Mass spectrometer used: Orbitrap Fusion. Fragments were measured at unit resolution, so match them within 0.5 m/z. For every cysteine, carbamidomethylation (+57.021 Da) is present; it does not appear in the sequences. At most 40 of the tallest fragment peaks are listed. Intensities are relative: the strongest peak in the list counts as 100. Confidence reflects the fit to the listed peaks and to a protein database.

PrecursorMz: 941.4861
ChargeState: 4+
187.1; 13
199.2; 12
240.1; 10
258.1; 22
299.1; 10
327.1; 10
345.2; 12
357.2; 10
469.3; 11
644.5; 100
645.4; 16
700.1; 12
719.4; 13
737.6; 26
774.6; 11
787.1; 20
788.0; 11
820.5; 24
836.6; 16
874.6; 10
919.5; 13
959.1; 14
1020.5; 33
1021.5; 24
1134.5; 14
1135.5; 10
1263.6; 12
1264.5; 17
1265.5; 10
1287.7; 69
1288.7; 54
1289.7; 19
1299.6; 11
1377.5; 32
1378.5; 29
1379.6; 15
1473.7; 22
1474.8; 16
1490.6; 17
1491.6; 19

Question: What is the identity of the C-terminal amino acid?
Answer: R, arginine.

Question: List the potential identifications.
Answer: ILTVEDHYYEGGIGEAVSSAVVGEPGITVTHLAVNR[Label:13C(6)15N(4)] - confident

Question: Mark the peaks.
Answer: 299.1 y2, 469.3 y4, 719.4 y6, 820.5 y7, 919.5 y8, 1020.5 y9, 1287.7 y12, 644.5 y12++, 1473.7 y14, 737.6 y14++, 787.1 y15++, 836.6 y16++, 959.1 y19++, 1134.5 b9, 1263.6 b10, 1377.5 b12, 1490.6 b13, 774.6 b14++, 874.6 b16++, 199.2 a2, 1021.5 y9 13C, 1135.5 b9 13C, 1288.7 y12 13C, 1378.5 b12 13C, 1474.8 y14 13C, 1491.6 b13 13C